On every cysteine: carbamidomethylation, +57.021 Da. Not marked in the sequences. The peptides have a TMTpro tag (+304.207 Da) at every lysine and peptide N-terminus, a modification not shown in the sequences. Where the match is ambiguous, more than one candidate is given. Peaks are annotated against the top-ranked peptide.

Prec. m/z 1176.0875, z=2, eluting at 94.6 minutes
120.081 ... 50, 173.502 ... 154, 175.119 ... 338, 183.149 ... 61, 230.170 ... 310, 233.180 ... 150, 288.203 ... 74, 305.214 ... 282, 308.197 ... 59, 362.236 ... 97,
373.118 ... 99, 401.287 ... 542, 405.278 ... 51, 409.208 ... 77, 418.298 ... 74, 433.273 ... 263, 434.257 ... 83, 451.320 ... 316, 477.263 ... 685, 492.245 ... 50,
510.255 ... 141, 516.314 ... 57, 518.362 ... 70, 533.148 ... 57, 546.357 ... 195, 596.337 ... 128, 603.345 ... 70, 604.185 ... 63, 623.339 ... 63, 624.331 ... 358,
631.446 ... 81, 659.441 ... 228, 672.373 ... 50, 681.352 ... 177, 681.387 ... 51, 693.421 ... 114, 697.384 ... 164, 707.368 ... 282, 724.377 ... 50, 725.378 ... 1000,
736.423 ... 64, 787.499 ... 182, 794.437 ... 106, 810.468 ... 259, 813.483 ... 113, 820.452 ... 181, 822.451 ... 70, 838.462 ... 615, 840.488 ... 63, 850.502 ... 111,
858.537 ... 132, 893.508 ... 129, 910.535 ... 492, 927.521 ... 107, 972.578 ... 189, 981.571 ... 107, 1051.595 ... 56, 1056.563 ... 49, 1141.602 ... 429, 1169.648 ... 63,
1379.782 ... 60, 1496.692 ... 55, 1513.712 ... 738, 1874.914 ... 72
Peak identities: 725.38: b4, 1513.71: y13, 477.26: b2, 838.46: b5, 401.29: y3, 910.54: y8, 1141.60: y10, 624.33: b3, 175.12: y1, 707.37: b4-18, 305.21: intact tag, 810.47: a5, 820.45: b5-18, 697.38: a4, 510.26: internal PPLSD, 893.51: y8-17, 596.34: a3, 813.48: y7, 981.57: y9, 373.12: internal PCD, 362.24: b1, 288.20: y2, 1874.91: y16, 603.35: y5, 604.19: internal PCDCA, 623.34: internal PPLSDL, 308.20: internal PPL, 516.31: y4, 533.15: internal PCDC, 1496.69: y13-17, 120.08: immonium F
Proposed sequence: GDFTIPCDCAPPLSDLLR, probability 99%
Chemical formula: C96[13C]7H164N24[15N]2O32S2
Monoisotopic mass: 2350.1622 Da
Explained intensity: 67%
Bond coverage: 14 of 17
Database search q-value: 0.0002
Protein match: Serine/threonine-protein kinase STK11 (Stk11, D4AE59)
Organism: Rattus norvegicus
Observed mass: 2350.160 Da
Apparently also in the isolation window: QLLQANPILESFGNAK (2+, m/z 1176.18): 451.32: y1, 546.36: b2, 659.44: b3, 693.42: y4, 787.50: b4, 840.49: y5, 858.54: b5, 927.52: y6, 972.58: b6, 1056.56: y7, 1169.65: y8, 1379.78: y10

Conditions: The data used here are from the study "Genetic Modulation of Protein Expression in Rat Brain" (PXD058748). Sample species: Rattus norvegicus. Conditions of this sample: material: whole brain. The enzyme used for digestion was trypsin. Tandem mass spectra were obtained on Orbitrap Fusion by means of HCD fragmentation.